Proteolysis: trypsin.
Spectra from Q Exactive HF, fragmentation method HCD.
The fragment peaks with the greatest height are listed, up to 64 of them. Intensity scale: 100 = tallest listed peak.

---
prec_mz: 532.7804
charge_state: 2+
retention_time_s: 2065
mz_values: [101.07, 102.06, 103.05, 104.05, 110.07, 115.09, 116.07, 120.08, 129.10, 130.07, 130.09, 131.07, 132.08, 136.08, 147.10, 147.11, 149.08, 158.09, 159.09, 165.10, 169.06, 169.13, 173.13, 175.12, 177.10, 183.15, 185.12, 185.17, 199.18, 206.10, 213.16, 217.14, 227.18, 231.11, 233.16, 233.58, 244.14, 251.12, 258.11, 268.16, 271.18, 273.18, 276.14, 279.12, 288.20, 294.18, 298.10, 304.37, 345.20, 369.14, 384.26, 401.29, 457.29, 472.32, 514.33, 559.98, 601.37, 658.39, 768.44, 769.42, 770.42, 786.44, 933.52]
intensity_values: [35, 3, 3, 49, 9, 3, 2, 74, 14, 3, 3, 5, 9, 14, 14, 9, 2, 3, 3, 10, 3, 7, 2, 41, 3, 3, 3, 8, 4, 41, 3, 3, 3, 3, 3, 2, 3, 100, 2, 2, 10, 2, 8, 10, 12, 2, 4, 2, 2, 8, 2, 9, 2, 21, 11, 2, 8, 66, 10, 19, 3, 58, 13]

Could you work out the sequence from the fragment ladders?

Precursor m/z 532.7804 at 2+ works out to 1063.546 Da neutral mass.

y ladder (C-terminus first), start = water + proton (19.018):
y1 175.12: +156.10 = R
y2 288.20: +113.08 = L/I
y3 401.29: +113.09 = L/I
y4 472.32: +71.03 = A
y5 601.37: +129.05 = E
y6 658.39: +57.02 = G
y7 786.44: +128.05 = Q
y8 933.52: +147.08 = F
Beyond the last y ion, up to the whole peptide (MH+): 131.03 = M

With a calculated mass of 1063.548 Da, MFQGEALLR is the matched peptide. The ladders do not distinguish L from I.

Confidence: 99%
Interpreted peaks:
- Imm-Q, 101.07
- Imm-E, 102.06
- Imm-M, 104.05
- Imm-F, 120.08
- y1-NH3, 158.09
- y1, 175.12
- int(LL-CO), 199.18
- int(LL), 227.18
- a2, 251.12
- int(GEA), 258.11
- y2-NH3, 271.18
- int(FQ), 276.14
- b2, 279.12
- y2, 288.20
- y3-NH3, 384.26
- y3, 401.29
- y4, 472.32
- y5, 601.37
- y6, 658.39
- y7-H2O, 768.44
- y7-NH3, 769.42
- y7, 786.44
- y8, 933.52